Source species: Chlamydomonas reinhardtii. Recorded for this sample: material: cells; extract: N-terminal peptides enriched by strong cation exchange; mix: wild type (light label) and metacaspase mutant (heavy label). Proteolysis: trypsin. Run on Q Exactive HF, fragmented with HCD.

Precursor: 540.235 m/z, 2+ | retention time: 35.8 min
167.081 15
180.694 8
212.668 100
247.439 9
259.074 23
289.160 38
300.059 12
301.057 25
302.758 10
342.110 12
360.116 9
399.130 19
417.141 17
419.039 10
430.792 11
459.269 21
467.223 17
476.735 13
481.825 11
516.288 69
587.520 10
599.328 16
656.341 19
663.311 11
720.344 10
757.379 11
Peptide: [Gln->pyro-Glu]-QM[Oxidation]TGM[Oxidation]GGLGGR (prob. 0.99)
Calculated mass: 1078.4536 Da; Bond coverage: 6 of 10
What each peak is: 259.07 (b(2)), 289.16 (y(3)), 342.11 (b(3)-H2O), 360.12 (b(3)), 399.13 (b(4)-H2O), 417.14 (b(4)), 459.27 (y(5)), 516.29 (y(6)), 599.33 (y(7)-CH4SO), 656.34 (y(8)-CH4SO), 720.34 (y(8))